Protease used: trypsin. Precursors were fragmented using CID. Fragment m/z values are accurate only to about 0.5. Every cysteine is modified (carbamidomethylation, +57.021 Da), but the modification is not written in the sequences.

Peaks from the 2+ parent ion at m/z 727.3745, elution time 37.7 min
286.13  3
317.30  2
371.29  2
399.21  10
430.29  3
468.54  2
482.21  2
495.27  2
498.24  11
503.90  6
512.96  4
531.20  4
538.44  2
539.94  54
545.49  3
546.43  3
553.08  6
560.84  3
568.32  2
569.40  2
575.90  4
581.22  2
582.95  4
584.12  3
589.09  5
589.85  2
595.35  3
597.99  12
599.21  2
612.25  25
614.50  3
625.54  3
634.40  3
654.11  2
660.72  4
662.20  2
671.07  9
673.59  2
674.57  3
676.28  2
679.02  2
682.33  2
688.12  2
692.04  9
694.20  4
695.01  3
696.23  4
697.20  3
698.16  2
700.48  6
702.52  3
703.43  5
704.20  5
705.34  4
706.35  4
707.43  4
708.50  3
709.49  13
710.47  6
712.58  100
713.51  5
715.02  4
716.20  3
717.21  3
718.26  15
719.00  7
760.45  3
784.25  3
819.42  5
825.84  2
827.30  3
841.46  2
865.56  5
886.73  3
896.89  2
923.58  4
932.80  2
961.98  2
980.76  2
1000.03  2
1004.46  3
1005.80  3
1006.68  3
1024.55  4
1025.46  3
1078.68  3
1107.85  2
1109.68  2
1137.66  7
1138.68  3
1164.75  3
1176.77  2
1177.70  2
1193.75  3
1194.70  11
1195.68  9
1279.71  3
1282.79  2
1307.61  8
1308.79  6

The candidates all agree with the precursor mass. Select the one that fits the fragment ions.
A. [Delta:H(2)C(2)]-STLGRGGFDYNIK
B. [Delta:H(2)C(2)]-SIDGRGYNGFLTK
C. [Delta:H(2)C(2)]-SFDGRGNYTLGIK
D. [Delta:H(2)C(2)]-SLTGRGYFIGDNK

Option C, [Delta:H(2)C(2)]-SFDGRGNYTLGIK.

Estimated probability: 90%
Peak labels: 317.30 y3 | 430.29 y4 | 539.94 y10++ | 671.07 y12++ | 718.26 p-H2O++ | 760.45 b7 | 865.56 y8 | 923.58 b8 | 1024.55 b9 | 1025.46 b9 isotope | 1078.68 y10 | 1137.66 b10 | 1138.68 b10 isotope | 1193.75 y11 | 1194.70 b11 | 1195.68 b11 isotope | 1307.61 b12 | 1308.79 b12 isotope